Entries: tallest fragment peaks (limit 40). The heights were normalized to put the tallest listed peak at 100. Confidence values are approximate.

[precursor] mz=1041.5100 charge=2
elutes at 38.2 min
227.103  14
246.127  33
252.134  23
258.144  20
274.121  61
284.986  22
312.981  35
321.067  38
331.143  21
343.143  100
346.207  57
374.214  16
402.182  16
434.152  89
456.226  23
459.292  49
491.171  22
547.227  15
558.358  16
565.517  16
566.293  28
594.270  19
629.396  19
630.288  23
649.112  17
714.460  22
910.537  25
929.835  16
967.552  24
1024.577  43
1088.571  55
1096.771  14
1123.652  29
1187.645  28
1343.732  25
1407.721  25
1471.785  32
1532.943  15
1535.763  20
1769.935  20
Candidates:
1) IC(cam)C(cam)IGAGYVGGPTM(ox)AVIAQK - 99%
Mods: carbamidomethylation on C2, carbamidomethylation on C3 and oxidation on M14
Chemical formula: C89H148N24O27S3
Backbone bonds with an ion: 9 of 19
From protein: UDP-glucose 6-dehydrogenase (Fjoh_0358, A5FN20)
Position in protein: 6-25
Interpreted peaks: {"a2": 246.127, "y2-17": 258.144, "b2": 274.121, "int C(cam)C(cam)": 321.067, "int C(cam)IG": 331.143, "y3": 346.207, "int C(cam)IGA": 402.182, "b3": 434.152, "y4": 459.292, "int C(cam)C(cam)IG": 491.171, "y5": 558.358, "y6": 629.396, "y9-64": 910.537, "y10-64": 967.552, "y11-64": 1024.577, "y11": 1088.571, "y12": 1187.645, "y14-64": 1343.732, "y14": 1407.721, "y16-64": 1471.785}

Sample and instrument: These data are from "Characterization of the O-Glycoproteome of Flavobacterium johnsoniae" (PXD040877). The sample material stems from Flavobacterium johnsoniae UW101. Cells fractionated into membrane, soluble and culture fluid; SDS-PAGE, 12 gel bands excised, in-gel trypsin digestion; label-free LC-MS/MS on Orbitrap Fusion Lumos. The sample: strain: UW101; extract: SDS-PAGE gel bands, trypsin digest. Peptides were produced with trypsin as the protease. Spectra from Orbitrap Fusion Lumos.